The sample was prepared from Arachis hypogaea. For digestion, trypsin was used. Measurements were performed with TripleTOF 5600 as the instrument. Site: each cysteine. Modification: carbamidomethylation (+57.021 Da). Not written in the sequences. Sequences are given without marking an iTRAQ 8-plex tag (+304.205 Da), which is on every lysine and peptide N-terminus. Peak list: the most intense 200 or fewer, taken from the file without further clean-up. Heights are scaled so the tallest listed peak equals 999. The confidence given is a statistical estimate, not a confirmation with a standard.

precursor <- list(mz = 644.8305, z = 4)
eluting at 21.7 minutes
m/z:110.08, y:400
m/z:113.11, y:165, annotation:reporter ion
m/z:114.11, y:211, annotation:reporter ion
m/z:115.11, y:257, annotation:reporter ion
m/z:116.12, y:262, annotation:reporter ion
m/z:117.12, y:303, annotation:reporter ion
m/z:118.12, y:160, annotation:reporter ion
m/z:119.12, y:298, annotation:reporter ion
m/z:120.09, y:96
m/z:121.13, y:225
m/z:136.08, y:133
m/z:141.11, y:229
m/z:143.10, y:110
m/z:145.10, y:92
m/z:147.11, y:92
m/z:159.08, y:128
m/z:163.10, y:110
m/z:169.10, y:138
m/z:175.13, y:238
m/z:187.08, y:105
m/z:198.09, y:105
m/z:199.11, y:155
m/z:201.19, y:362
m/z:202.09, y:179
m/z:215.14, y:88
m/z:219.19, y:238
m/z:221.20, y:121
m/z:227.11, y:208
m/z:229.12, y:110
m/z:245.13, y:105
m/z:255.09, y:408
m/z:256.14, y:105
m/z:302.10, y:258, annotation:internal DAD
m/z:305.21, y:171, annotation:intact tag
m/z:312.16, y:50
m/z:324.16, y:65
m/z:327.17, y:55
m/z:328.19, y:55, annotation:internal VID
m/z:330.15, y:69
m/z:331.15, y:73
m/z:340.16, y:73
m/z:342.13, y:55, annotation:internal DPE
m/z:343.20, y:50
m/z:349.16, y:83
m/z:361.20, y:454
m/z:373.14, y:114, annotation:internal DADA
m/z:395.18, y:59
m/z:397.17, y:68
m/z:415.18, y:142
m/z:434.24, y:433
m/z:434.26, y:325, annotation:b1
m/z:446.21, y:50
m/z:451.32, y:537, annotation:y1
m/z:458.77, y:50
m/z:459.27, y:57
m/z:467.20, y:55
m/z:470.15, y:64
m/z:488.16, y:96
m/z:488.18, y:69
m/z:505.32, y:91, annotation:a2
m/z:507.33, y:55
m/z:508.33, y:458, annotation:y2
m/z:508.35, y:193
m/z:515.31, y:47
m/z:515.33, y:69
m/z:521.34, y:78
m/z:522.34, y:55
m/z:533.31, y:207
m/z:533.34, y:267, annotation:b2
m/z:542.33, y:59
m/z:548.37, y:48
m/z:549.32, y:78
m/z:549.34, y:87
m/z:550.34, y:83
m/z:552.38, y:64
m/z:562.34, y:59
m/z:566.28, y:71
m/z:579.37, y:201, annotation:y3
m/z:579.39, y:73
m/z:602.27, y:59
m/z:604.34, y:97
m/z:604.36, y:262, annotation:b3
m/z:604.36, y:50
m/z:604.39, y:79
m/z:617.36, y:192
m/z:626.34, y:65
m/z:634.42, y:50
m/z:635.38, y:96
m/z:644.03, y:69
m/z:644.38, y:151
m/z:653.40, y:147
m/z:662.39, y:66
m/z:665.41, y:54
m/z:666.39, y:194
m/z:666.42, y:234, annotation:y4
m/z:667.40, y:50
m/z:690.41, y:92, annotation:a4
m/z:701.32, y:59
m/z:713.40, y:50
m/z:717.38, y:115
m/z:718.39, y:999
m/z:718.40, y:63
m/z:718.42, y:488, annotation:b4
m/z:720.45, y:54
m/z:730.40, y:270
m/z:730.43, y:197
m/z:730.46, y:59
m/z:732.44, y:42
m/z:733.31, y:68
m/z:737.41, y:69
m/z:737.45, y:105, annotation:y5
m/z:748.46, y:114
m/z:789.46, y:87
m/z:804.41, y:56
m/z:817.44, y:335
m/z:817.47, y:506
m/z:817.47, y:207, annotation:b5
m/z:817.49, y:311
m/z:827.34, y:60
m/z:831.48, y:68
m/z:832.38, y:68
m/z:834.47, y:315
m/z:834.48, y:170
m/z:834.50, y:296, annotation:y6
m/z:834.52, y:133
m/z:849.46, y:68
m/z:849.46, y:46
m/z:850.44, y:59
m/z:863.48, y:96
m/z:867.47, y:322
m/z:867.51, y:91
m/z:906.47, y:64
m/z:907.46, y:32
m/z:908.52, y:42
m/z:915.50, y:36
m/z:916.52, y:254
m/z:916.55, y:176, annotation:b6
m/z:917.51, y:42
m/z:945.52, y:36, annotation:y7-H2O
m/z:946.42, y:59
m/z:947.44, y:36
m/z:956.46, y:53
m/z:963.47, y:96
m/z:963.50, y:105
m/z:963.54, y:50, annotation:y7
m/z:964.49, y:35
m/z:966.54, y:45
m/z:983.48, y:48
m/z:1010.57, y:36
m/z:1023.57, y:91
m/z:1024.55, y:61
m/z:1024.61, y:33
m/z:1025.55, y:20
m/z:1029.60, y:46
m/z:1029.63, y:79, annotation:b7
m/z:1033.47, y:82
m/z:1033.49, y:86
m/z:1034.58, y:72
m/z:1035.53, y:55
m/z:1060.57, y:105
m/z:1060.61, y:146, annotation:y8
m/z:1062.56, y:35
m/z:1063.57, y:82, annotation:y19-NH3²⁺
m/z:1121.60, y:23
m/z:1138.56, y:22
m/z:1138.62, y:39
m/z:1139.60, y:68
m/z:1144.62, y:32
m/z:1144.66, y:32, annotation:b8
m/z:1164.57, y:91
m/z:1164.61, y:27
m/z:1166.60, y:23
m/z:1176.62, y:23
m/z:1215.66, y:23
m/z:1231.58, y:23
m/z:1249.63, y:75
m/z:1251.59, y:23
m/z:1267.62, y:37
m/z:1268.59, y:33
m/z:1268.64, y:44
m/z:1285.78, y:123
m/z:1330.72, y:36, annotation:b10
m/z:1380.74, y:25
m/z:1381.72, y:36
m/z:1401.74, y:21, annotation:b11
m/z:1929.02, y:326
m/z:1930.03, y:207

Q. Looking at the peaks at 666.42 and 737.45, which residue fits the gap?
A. Delta = 71.03; match: alanine (A) (residue mass 71.04).

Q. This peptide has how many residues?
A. Peptide length = 20 residues.

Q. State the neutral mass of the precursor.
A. It comes to 2575.293 Da, via (m/z − 1.00728) × 4.

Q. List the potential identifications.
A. EVANVVIDADADPEPASAGK
Estimated confidence: very strong, 99%

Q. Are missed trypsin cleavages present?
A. The peptide contains none.

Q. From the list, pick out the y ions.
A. y1, y2, y3, y4, y5, y6, y7 and y8.